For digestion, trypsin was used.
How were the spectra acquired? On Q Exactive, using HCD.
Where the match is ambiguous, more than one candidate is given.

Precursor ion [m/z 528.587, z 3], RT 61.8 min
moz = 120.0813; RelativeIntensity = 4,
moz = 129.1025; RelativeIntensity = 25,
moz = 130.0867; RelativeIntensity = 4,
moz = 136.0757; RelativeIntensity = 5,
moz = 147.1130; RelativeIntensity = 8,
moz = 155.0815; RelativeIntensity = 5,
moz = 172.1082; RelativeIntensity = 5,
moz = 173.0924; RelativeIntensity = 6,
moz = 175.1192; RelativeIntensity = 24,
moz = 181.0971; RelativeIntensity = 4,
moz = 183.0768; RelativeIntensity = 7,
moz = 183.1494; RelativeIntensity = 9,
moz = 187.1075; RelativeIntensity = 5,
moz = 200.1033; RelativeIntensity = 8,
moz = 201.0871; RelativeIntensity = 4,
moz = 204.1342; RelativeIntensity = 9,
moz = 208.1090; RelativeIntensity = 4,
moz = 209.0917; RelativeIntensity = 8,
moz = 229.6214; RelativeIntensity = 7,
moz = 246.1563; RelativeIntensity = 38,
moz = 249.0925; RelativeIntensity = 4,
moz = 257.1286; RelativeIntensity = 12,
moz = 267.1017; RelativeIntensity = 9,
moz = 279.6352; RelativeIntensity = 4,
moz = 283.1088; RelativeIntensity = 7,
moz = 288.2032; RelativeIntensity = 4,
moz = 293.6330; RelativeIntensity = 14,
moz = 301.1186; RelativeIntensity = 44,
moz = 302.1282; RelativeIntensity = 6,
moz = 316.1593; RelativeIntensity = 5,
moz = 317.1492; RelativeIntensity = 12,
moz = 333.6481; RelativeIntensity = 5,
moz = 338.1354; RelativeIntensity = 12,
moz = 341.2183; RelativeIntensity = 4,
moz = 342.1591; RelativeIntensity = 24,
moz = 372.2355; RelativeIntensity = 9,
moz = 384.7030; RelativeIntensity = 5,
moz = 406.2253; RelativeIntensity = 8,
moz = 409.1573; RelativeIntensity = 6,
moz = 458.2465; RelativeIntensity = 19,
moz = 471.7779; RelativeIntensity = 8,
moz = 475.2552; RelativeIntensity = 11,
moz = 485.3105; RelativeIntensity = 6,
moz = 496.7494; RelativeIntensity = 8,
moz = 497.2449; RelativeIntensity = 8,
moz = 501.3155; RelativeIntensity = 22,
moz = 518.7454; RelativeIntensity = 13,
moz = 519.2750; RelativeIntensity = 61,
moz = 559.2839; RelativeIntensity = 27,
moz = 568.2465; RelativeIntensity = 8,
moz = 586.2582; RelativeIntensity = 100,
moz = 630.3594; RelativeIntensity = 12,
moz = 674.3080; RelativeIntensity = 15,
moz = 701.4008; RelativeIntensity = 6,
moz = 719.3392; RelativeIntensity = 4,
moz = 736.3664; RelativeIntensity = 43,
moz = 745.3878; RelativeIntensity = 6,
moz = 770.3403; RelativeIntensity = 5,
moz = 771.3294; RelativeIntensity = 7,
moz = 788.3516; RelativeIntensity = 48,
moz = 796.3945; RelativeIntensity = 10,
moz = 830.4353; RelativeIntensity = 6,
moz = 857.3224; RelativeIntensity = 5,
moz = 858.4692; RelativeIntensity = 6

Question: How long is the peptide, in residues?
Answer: The peptide is 14 residues long.

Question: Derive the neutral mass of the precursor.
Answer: The neutral mass is 1582.739 Da, from (m/z − 1.00728) × 3.

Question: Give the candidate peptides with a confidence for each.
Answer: ERGDQPLNDTPDAR
Conf.: 0.99

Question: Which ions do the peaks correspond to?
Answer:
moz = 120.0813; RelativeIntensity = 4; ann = ?,
moz = 129.1025; RelativeIntensity = 25; ann = ?,
moz = 130.0867; RelativeIntensity = 4; ann = ?,
moz = 136.0757; RelativeIntensity = 5; ann = ?,
moz = 147.1130; RelativeIntensity = 8; ann = ?,
moz = 155.0815; RelativeIntensity = 5; ann = ?,
moz = 172.1082; RelativeIntensity = 5; ann = ?,
moz = 173.0924; RelativeIntensity = 6; ann = ?,
moz = 175.1192; RelativeIntensity = 24; ann = y1,
moz = 181.0971; RelativeIntensity = 4; ann = y3^2,
moz = 183.0768; RelativeIntensity = 7; ann = ?,
moz = 183.1494; RelativeIntensity = 9; ann = ?,
moz = 187.1075; RelativeIntensity = 5; ann = ?,
moz = 200.1033; RelativeIntensity = 8; ann = ?,
moz = 201.0871; RelativeIntensity = 4; ann = ?,
moz = 204.1342; RelativeIntensity = 9; ann = ?,
moz = 208.1090; RelativeIntensity = 4; ann = ?,
moz = 209.0917; RelativeIntensity = 8; ann = ?,
moz = 229.6214; RelativeIntensity = 7; ann = y4^2,
moz = 246.1563; RelativeIntensity = 38; ann = y2,
moz = 249.0925; RelativeIntensity = 4; ann = ?,
moz = 257.1286; RelativeIntensity = 12; ann = ?,
moz = 267.1017; RelativeIntensity = 9; ann = ?,
moz = 279.6352; RelativeIntensity = 4; ann = ?,
moz = 283.1088; RelativeIntensity = 7; ann = ?,
moz = 288.2032; RelativeIntensity = 4; ann = ?,
moz = 293.6330; RelativeIntensity = 14; ann = b5^2,
moz = 301.1186; RelativeIntensity = 44; ann = ?,
moz = 302.1282; RelativeIntensity = 6; ann = ?,
moz = 316.1593; RelativeIntensity = 5; ann = ?,
moz = 317.1492; RelativeIntensity = 12; ann = ?,
moz = 333.6481; RelativeIntensity = 5; ann = b6-17^2,
moz = 338.1354; RelativeIntensity = 12; ann = ?,
moz = 341.2183; RelativeIntensity = 4; ann = ?,
moz = 342.1591; RelativeIntensity = 24; ann = b6^2,
moz = 372.2355; RelativeIntensity = 9; ann = ?,
moz = 384.7030; RelativeIntensity = 5; ann = ?,
moz = 406.2253; RelativeIntensity = 8; ann = ?,
moz = 409.1573; RelativeIntensity = 6; ann = ?,
moz = 458.2465; RelativeIntensity = 19; ann = ?,
moz = 471.7779; RelativeIntensity = 8; ann = ?,
moz = 475.2552; RelativeIntensity = 11; ann = ?,
moz = 485.3105; RelativeIntensity = 6; ann = ?,
moz = 496.7494; RelativeIntensity = 8; ann = ?,
moz = 497.2449; RelativeIntensity = 8; ann = ?,
moz = 501.3155; RelativeIntensity = 22; ann = ?,
moz = 518.7454; RelativeIntensity = 13; ann = ?,
moz = 519.2750; RelativeIntensity = 61; ann = ?,
moz = 559.2839; RelativeIntensity = 27; ann = y5,
moz = 568.2465; RelativeIntensity = 8; ann = b5-18,
moz = 586.2582; RelativeIntensity = 100; ann = b5,
moz = 630.3594; RelativeIntensity = 12; ann = ?,
moz = 674.3080; RelativeIntensity = 15; ann = y6,
moz = 701.4008; RelativeIntensity = 6; ann = ?,
moz = 719.3392; RelativeIntensity = 4; ann = y13-17^2,
moz = 736.3664; RelativeIntensity = 43; ann = ?,
moz = 745.3878; RelativeIntensity = 6; ann = ?,
moz = 770.3403; RelativeIntensity = 5; ann = y7-18,
moz = 771.3294; RelativeIntensity = 7; ann = y7-17,
moz = 788.3516; RelativeIntensity = 48; ann = y7,
moz = 796.3945; RelativeIntensity = 10; ann = b7,
moz = 830.4353; RelativeIntensity = 6; ann = ?,
moz = 857.3224; RelativeIntensity = 5; ann = ?,
moz = 858.4692; RelativeIntensity = 6; ann = ?

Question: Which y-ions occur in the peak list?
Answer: y1, y2, y3, y4, y5, y6 and y7.

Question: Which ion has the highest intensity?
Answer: The identity of the m/z 586.2582 peak is b5: the first 5 residues (ERGDQ), charge 1+.

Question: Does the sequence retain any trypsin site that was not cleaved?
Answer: After R2; 1 in total.

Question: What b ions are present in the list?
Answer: b5, b6 and b7.